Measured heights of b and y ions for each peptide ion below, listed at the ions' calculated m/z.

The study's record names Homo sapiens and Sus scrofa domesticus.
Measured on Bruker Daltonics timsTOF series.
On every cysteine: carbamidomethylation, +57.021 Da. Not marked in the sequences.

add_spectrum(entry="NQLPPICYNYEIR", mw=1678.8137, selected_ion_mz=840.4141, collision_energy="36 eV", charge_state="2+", mz_array=[243.1088,288.2030,356.1928,417.2456,453.2456,580.3090,663.3824,694.3519,823.4131,857.4152,1017.4459,1100.5193,1130.5299,1227.5826,1324.6354,1437.7195], intensity_array=[35,45,100,23,19,16,13,27,31,4,20,16,10,3,36,14], ion=["b2","y2","b3","y3","b4","y4","b6","y5","b7","y6","y7","b9","y8","y9","y10","y11"])

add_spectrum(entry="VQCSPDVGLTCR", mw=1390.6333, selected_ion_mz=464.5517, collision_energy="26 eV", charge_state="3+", mz_array=[335.1496,388.1649,436.1973,459.2291,475.1970,549.2814,606.3028,687.2767,705.3712,820.3982,843.3665,917.4509], intensity_array=[53,47,61,59,54,89,100,73,39,37,29,42], ion=["y2","b3","y3","y8²⁺","b4","y4","y5","b6","y6","y7","b8","y8"])

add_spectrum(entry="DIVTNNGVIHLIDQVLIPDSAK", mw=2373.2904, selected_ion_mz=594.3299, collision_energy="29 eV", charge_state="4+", mz_array=[229.1183,305.1819,517.2617,532.2802,588.8222,630.3457,702.8777,743.4298,842.4982], intensity_array=[61,52,56,100,71,78,86,38,22], ion=["b2","y3","y5","b10²⁺","b11²⁺","y6","b13²⁺","y7","y8"])

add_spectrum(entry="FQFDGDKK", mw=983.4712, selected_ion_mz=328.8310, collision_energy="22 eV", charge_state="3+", mz_array=[275.2078,390.2347,447.2562,562.2831,709.3515], intensity_array=[28,27,26,100,16], ion=["y2","y3","y4","y5","y6"])

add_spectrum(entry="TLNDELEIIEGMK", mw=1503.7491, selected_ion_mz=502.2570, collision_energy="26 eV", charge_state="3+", mz_array=[215.1390,444.2089,464.2173,573.2515,577.3014,686.3356,690.3855,815.3781,819.4280,928.4622,932.5121,1061.5547,1290.6246], intensity_array=[44,65,73,45,49,31,100,35,44,63,44,47,27], ion=["b2","b4","y4","b5","y5","b6","y6","b7","y7","b8","y8","y9","y11"])

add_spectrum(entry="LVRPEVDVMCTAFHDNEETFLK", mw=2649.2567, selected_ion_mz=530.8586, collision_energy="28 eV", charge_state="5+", mz_array=[260.1969,454.7636,508.3130,566.7671,595.3562,637.3555,809.4516,995.4680], intensity_array=[79,100,74,80,10,48,64,23], ion=["y2","b8²⁺","y4","y9²⁺","b5","y5","b7","y8"])

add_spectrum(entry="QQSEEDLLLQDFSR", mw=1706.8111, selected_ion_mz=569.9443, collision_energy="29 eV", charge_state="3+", mz_array=[383.1981,409.2194,473.1991,524.2463,602.2416,652.3049,717.2686,765.3890,830.3527,878.4730,943.4367], intensity_array=[29,59,29,35,33,60,37,100,50,21,22], ion=["y6²⁺","y3","b4","y4","b5","y5","b6","y6","b7","y7","b8"])

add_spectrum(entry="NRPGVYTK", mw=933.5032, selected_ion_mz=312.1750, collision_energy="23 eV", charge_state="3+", mz_array=[213.1164,248.1605,271.1513,368.2041,410.7374,411.2238,425.2256,510.2922,524.2939,567.3137], intensity_array=[24,31,30,8,45,100,78,22,15,19], ion=["b4²⁺","y2","b2","b3","y7²⁺","y3","b4","y4","b5","y5"])

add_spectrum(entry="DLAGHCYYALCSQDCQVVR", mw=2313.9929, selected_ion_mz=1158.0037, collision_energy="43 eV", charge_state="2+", mz_array=[274.1874,494.2358,501.3144,654.2664,661.3450,776.3719,817.3298,904.4305,980.3931,991.4626,1151.4932], intensity_array=[67,50,28,29,52,51,53,47,47,66,100], ion=["y2","b5","y4","b6","y5","y6","b7","y7","b8","y8","y9"])

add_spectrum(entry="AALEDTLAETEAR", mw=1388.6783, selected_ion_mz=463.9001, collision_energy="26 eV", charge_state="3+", mz_array=[246.1561,476.2463,601.2828,605.2889,676.3260,714.3668,785.4040,789.4101,890.4578,1134.5273], intensity_array=[60,33,54,100,62,44,38,61,52,25], ion=["y2","y4","b6","y5","y6","b7","b8","y7","y8","y10"])